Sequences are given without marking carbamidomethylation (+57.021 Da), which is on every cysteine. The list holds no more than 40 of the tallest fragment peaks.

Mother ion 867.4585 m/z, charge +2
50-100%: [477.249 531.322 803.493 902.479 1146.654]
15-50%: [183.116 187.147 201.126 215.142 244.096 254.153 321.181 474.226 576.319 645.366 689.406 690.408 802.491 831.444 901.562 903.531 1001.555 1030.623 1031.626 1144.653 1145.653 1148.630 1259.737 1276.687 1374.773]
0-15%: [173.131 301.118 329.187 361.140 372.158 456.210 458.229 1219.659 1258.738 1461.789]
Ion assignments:
321.181,y3
531.322,y5
645.366,y6
831.444,y7
902.479,y8
1001.555,y9
1148.630,y10
1219.659,y11
1276.687,y12
215.142,b2
329.187,b3
458.229,b4
187.147,a2
301.118,internal-NEG
372.158,internal-NEGA
Proposed peptide: TLNEGAFVAWNPISSK 99%
Formula: C79H120N20O24
Cleavages seen: 11 of 15
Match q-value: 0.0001
Protein: UvrABC system protein A (uvrA, A0A2X0SCH9)
Residues: 301-316
Species: Brochothrix thermosphacta
Observed mass: 1732.902 Da
Apparently also in the isolation window: LSASDIDQVILVGGSTR, 2+, precursor 865.98. Ions: b2 201.126, b5 474.226, y5 477.249, y6 576.319, y7 689.406, y8 802.491, y9 901.562, y11 1144.653

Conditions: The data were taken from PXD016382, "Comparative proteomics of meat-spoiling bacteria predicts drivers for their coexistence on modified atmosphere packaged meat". Conditions of this sample: material: bacterial cells; medium: meat simulation medium; time: exponential growth phase. The peptides come from proteins digested with trypsin. Precursors were fragmented using HCD; instrument: Q Exactive HF-X.